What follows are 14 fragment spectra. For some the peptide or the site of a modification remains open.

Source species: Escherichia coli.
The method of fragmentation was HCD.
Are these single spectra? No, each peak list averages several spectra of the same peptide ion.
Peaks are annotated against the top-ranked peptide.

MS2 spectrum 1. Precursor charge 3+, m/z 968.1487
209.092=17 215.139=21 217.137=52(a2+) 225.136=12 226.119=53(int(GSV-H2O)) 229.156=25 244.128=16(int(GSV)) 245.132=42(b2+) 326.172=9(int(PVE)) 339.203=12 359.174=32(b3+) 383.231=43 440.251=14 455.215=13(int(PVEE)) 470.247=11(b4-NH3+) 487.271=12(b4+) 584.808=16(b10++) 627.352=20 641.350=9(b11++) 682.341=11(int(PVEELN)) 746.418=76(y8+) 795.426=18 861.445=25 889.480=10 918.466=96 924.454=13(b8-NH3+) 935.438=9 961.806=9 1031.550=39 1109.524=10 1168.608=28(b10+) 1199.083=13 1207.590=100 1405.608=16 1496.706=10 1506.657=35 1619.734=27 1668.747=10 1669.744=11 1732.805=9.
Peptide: MLNKPVEELNIITC[Carbamidomethyl]H[Phospho]LGNGGSVSAIR [60%]; alternatively another sequence or form [40%]

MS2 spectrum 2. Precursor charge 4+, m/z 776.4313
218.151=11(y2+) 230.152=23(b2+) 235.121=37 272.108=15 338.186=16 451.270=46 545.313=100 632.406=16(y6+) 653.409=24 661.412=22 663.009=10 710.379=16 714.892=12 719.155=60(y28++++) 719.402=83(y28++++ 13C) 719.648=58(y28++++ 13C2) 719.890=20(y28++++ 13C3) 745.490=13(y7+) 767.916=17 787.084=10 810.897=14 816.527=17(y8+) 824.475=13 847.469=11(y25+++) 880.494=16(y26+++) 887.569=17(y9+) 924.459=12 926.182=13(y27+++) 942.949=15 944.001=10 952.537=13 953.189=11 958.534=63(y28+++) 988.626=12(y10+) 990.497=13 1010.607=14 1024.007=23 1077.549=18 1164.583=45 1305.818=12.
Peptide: TKPHVNVGTIGHVDHGKTTLTAAITTVLAK, carrying a sodium ion in place of a proton (+21.982 Da) at an undetermined site [90%]

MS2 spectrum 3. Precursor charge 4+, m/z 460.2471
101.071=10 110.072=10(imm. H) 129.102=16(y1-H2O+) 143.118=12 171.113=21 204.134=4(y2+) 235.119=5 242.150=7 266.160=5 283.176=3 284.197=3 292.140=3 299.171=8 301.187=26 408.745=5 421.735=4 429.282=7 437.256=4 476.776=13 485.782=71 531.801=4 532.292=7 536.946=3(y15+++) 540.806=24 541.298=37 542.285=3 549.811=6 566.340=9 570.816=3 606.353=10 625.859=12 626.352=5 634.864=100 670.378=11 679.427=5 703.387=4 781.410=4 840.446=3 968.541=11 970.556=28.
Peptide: TKPH[Acetyl]VNVGTIGHVDHGK [60%]; alternatively another sequence or form [40%]

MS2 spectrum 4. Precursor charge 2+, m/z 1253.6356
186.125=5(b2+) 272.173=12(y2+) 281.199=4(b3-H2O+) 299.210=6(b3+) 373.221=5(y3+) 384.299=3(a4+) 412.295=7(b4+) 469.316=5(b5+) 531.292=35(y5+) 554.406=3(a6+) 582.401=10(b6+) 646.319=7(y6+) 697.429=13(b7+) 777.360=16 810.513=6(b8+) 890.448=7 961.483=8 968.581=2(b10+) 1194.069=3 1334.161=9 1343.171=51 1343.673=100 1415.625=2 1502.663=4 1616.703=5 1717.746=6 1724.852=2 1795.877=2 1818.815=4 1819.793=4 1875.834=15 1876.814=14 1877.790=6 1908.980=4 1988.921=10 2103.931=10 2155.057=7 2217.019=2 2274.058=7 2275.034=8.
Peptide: GKIIGIDLGTTNSC[Carbamidomethyl]VAIM[Oxidation]DGTTPR [99%]
Chemical formula: C104H180N30O37S2 | Theoretical neutral mass: 2505.2567 Da | Species: Escherichia coli

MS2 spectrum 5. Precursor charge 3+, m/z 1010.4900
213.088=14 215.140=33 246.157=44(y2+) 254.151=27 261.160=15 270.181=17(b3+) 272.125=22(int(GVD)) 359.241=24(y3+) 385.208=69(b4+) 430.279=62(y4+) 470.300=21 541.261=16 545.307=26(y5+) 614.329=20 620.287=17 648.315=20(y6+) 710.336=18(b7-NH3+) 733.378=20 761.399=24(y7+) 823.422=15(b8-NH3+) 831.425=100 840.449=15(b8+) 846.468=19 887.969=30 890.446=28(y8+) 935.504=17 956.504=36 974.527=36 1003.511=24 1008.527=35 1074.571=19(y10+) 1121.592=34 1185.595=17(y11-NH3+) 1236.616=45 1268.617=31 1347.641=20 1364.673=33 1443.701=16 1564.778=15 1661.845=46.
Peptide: LGVDIDNLLC[Carbamidomethyl]SQPDTGEQALEICDALAR [90%]
Chemical formula: C126H209N35O47S2 | Theoretical neutral mass: 3028.4482 Da | Species: Escherichia coli

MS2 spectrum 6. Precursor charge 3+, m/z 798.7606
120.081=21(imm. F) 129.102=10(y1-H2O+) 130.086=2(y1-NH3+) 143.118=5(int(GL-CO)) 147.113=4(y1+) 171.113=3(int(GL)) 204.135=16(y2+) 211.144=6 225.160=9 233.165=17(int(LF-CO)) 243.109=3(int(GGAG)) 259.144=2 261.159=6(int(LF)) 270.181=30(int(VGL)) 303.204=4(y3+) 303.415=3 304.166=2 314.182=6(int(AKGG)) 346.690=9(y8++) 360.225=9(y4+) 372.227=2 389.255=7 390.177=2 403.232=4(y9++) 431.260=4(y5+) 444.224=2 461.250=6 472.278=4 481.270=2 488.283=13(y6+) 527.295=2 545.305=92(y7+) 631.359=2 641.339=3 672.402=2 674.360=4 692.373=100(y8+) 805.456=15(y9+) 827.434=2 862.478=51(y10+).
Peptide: VIDLM[Oxidation]C[Carbamidomethyl]PFAKGGKVGLFGGAGVGK [90%]
Chemical formula: C108H176N28O29S2 | Theoretical neutral mass: 2393.2599 Da | Species: Escherichia coli

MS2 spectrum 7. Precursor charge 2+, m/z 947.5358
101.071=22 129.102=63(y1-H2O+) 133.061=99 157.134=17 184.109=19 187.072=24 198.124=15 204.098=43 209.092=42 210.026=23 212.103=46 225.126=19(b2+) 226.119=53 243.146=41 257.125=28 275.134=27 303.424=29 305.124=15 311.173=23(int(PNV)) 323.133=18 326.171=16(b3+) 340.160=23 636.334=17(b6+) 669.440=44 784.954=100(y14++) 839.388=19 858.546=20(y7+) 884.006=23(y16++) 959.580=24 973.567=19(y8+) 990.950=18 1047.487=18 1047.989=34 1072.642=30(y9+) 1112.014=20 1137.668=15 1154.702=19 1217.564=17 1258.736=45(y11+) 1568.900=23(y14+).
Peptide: [Formyl]-VPTPNVSVVDLTVRLEK [90%]
Chemical formula: C84H144N22O27 | Theoretical neutral mass: 1893.0571 Da | Species: Escherichia coli

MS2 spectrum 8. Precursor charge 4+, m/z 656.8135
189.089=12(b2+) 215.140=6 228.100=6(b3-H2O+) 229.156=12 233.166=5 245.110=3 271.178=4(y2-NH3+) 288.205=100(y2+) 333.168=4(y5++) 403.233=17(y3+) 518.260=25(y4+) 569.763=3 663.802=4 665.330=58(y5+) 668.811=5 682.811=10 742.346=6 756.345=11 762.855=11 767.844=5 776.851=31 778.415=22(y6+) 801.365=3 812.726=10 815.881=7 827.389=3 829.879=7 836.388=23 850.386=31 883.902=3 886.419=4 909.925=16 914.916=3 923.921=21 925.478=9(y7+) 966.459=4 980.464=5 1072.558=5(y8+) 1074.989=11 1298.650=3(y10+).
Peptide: STGIADTVLFGPEPEFFLFDDIR plus a potassium ion in place of a proton (+37.956 Da), site not determined [90%]
Species: Escherichia coli

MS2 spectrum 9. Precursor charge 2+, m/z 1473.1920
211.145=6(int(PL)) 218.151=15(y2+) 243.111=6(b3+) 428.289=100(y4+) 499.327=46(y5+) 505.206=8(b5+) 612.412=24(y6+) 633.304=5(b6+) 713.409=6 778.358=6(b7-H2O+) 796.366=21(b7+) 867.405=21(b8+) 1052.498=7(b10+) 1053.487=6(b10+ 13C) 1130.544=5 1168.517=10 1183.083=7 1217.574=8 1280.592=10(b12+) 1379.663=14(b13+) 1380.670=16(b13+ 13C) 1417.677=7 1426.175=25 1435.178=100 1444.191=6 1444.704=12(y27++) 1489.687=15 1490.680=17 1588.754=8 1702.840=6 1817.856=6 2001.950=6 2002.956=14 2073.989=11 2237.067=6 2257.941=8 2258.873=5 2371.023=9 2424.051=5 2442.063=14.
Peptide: GANFDKYAGQDIVSNASC[Carbamidomethyl]TTNC[Oxidation]LAPLAK [90%]
Chemical formula: C124H197N35O44S2 | Theoretical neutral mass: 2944.3695 Da | Species: Escherichia coli

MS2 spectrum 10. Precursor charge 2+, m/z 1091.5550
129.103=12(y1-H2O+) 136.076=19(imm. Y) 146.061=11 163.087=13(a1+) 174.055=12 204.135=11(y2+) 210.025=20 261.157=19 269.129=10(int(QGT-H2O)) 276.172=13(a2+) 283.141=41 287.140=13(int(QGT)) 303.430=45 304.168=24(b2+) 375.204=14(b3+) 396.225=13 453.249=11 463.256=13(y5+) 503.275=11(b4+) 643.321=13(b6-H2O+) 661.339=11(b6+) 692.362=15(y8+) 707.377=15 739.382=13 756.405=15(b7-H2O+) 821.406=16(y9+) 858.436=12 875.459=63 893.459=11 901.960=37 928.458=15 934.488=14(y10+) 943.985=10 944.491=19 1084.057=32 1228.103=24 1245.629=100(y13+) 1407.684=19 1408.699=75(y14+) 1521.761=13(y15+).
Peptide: W[Trp->Kynurenin]LAQGTIYPDVIESAASATGK [99%]
Chemical formula: C97H152N24O33 | Theoretical neutral mass: 2181.0954 Da | Species: Escherichia coli

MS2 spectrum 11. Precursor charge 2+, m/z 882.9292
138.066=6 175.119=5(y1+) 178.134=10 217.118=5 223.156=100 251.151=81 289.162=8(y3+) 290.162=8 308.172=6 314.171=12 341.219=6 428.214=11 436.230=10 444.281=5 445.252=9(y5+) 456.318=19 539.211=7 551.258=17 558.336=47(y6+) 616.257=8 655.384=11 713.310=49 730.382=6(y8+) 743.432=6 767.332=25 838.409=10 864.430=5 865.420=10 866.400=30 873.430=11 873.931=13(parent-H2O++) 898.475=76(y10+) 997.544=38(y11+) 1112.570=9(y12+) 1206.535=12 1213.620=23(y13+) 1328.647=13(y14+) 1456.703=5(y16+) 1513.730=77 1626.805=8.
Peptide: [Carboxymethyl]-HLGADTDVPAGDIGVGGR [99%]
Chemical formula: C73H117N23O28 | Theoretical neutral mass: 1763.8438 Da | Species: Escherichia coli

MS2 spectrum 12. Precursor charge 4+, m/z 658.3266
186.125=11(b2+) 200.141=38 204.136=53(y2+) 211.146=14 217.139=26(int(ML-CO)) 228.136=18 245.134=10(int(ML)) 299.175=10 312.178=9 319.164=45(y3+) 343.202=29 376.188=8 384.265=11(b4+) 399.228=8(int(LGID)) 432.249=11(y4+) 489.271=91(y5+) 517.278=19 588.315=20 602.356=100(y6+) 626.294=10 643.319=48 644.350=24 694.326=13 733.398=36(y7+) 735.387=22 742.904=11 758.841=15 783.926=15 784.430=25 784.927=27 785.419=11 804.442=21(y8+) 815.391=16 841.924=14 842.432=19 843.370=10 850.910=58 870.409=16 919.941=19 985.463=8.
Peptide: KGVVAC[Carbamidomethyl]SAGNHAQGVSLSCAMLGIDGK [90%]
Chemical formula: C108H184N34O36S3 | Theoretical neutral mass: 2629.2775 Da | Species: Escherichia coli

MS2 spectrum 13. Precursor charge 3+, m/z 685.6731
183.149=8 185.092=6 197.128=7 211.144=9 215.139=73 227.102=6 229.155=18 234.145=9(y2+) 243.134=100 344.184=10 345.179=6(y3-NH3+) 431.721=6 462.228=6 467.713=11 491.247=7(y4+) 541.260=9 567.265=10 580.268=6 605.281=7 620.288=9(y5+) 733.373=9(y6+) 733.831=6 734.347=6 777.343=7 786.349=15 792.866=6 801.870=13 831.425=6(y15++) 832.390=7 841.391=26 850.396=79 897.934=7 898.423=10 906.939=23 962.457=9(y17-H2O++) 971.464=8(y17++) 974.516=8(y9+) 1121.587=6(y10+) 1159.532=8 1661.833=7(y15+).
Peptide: LELPSLQDFGALLEEQSK + a potassium ion in place of a proton (+37.956 Da) (site open) [90%]
Species: Escherichia coli

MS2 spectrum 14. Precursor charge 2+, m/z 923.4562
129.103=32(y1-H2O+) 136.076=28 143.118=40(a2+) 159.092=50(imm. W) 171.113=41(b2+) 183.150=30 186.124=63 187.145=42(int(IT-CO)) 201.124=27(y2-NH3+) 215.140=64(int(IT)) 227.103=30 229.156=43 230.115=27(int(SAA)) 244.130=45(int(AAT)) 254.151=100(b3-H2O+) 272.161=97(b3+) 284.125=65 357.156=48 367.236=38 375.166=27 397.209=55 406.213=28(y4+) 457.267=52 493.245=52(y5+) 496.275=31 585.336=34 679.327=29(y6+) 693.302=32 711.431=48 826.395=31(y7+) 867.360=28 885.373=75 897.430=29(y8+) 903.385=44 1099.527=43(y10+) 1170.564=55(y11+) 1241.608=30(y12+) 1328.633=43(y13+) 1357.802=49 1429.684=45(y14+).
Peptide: GITI[Dioxidation]TSAATTAFWSGMAK [99%]
Chemical formula: C81H128N20O27S | Theoretical neutral mass: 1844.8978 Da | Species: Escherichia coli